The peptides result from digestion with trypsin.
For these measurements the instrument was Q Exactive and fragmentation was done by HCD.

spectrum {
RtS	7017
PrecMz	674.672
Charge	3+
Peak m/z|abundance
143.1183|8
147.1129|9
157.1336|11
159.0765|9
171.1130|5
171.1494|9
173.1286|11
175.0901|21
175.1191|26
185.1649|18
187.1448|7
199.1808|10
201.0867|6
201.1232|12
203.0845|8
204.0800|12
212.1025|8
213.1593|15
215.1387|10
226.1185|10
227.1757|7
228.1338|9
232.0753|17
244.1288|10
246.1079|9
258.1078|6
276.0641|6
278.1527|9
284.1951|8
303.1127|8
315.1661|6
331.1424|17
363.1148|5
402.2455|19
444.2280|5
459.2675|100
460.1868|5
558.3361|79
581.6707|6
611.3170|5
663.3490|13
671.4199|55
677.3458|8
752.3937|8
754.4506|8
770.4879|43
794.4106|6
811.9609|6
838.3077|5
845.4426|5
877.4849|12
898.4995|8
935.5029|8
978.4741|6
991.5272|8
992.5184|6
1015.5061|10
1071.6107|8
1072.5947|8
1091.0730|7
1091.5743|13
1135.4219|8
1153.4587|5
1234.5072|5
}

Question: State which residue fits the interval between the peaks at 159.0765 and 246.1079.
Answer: Delta = 87.0314; match: serine (S) (residue mass 87.0320).

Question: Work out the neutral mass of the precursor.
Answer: From (m/z − 1.00728) × 3 we get 2020.994 Da.

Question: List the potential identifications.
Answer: {"SASMTMNDIDSVVLVGGGIR": 0.99}

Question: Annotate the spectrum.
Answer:
459.27: y5
558.34: y6
671.42: y7
770.49: y8
175.12: y1
402.25: y4
185.16: internal VL-28
213.16: internal VL
246.11: b3
159.08: b2
228.13: internal GGI
1071.61: y11
143.12: internal GI-28
838.31: b8
1153.46: b11
1234.51: b12-18
171.11: internal GI
460.19: b5-18

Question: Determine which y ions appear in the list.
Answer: y1, y4, y5, y6, y7, y8 and y11.

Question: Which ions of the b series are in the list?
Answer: b2, b3, b8 and b11.

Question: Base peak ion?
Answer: m/z 459.2675, ion y5, the last 5 residues (GGGIR), charge 1+.

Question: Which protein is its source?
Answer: Hypoxia up-regulated protein 1 (NEMVEDRAFT_v1g172038, A7SM46), residues 365 to 384.